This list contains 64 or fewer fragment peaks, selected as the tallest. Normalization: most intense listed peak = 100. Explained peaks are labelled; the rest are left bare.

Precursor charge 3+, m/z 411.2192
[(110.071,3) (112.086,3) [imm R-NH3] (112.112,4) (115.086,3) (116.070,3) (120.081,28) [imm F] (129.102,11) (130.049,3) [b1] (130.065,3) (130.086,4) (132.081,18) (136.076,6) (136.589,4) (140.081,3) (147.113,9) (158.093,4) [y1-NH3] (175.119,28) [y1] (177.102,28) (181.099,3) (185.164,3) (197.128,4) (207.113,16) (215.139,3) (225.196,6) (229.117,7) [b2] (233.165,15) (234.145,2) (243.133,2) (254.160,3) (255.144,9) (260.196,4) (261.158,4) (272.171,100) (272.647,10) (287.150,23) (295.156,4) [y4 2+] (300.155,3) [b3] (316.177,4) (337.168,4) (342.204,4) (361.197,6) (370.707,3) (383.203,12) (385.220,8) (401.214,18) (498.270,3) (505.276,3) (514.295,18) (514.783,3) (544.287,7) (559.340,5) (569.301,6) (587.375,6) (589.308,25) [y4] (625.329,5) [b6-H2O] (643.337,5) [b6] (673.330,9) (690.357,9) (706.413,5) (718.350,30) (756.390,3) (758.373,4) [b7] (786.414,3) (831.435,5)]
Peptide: [Acetyl]-SVAFVPDWLR, probability 85% or other, probability 15%
Mods: acetylation on the N-terminus
Calculated mass: 1230.6397 Da
Explained intensity: 20%
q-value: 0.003
Protein's organism: Homo sapiens
Precursor neutral mass: 1230.636 Da
Order not fixed by the main ion series: F4-P6, W8-L9

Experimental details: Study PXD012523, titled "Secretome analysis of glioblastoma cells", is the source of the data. This sample is of Homo sapiens origin. The sample: strain: LN308 glioblastoma cell line; material: conditioned medium (secretome); medium: serum-free DMEM; extract: ethanol-precipitated proteins, tryptic digest. Digestion: trypsin. Instrument: Q Exactive (fragmentation by HCD).